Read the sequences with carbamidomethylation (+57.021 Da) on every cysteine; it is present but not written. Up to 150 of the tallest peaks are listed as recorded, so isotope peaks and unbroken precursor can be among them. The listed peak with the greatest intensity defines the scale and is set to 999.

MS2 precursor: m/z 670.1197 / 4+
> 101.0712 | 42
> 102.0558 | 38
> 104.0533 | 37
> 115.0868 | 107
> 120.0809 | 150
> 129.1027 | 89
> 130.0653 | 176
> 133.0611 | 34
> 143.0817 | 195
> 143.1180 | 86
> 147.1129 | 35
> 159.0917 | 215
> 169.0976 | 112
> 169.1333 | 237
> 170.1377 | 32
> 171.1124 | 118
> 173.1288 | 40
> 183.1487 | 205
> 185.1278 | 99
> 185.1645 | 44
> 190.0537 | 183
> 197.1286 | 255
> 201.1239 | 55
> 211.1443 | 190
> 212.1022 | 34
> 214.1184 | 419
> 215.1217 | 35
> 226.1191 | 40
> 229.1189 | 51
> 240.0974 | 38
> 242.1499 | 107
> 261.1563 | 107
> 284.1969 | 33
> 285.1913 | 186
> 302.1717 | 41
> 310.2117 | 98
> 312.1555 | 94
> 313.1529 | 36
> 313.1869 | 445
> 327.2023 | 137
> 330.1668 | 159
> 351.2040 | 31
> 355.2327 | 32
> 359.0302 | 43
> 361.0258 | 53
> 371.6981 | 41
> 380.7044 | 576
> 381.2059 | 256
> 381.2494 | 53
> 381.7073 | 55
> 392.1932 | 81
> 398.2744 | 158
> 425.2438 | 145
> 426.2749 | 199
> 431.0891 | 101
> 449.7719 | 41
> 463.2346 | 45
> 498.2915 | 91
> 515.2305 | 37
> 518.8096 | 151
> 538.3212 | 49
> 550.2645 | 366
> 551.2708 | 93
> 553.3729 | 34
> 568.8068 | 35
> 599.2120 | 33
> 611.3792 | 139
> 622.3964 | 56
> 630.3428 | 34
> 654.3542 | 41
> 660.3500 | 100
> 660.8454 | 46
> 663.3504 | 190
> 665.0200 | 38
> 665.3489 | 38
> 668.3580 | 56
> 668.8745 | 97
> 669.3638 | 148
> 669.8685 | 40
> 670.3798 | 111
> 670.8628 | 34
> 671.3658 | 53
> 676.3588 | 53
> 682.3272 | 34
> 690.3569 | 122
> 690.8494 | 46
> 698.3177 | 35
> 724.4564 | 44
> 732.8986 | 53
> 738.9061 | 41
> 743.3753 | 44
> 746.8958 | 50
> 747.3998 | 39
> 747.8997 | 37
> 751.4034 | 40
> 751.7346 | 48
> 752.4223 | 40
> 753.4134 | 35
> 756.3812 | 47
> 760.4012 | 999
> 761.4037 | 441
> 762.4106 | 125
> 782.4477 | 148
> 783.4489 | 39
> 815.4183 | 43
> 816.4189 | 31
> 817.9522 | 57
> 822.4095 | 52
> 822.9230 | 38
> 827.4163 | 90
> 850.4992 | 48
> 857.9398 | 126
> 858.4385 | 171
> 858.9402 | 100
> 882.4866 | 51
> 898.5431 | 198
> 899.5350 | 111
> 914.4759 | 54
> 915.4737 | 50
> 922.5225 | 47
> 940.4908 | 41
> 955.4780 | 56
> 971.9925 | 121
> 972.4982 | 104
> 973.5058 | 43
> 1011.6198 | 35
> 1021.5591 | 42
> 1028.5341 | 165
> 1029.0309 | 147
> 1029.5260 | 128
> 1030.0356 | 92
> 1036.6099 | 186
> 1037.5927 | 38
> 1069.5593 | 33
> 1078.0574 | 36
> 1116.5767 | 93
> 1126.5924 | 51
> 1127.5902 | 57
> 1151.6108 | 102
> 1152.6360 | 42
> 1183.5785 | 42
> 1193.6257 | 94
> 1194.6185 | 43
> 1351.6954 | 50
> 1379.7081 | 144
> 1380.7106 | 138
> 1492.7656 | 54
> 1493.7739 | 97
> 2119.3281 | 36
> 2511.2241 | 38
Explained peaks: 147.11 is y1; 261.16 is y2; 392.19 is y3; 463.23 is y4; 550.26 is y5; 663.35 is y6; 760.40 is y7; 380.70 is y7++; 1116.58 is y10; 822.41 is y14++; 857.94 is y15++; 914.48 is y16++; 971.99 is y17++; 1028.53 is y18++; 1078.06 is y19++; 1126.59 is y20++; 751.40 is y20+++; 143.08 is b2; 214.12 is b3; 313.19 is b4; 426.27 is b5; 622.40 is b7; 850.50 is b9; 129.10 is y1-H2O; 743.38 is y7-NH3; 371.70 is y7-H2O++; 1069.56 is y19-NH3++; 115.09 is a2; 285.19 is a4; 398.27 is a5; 143.12 is int. AV-CO; 169.13 is int. PV-CO; 171.11 is int. AV; 173.13 is int. IS-CO; 183.15 is int. LP-CO; 185.13 is int. LA; 197.13 is int. PV; 201.12 is int. IS; 211.14 is int. LP; 229.12 is int. LD; 242.15 is int. AAV; 284.20 is int. AVL; 310.21 is int. VLP; 355.23 is int. AAVL; 381.25 is int. AVLP; 538.32 is int. PVLDL; 101.07 is immonium Q; 104.05 is immonium M; 159.09 is immonium W; 170.14 is int. PV-CO iso1; 215.12 is b3 iso1; 381.21 is y7++ iso1; 381.71 is y7++ iso2; 551.27 is y5 iso1; 751.73 is y20+++ iso1; 761.40 is y7 iso1; 762.41 is y7 iso2; 858.44 is y15++ iso1; 858.94 is y15++ iso2; 972.50 is y17++ iso1; 1029.03 is y18++ iso1; 1029.53 is y18++ iso2; 1030.04 is y18++ iso3
Rank 1: AAAVLPVLDLAQRQN[Deamidated]GWLPISAMNK, more likely than not; or AAAVLPVLDLAQ[Deamidated]RQNGWLPISAMNK, less likely; or AAAVLPVLDLAQRQ[Deamidated]NGWLPISAMNK, less likely
Protein's organism: Homo sapiens

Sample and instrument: The sample was taken from Homo sapiens. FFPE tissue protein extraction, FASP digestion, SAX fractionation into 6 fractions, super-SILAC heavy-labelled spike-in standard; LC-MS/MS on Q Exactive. The peptides result from digestion with trypsin. MS2 fragmentation method: HCD.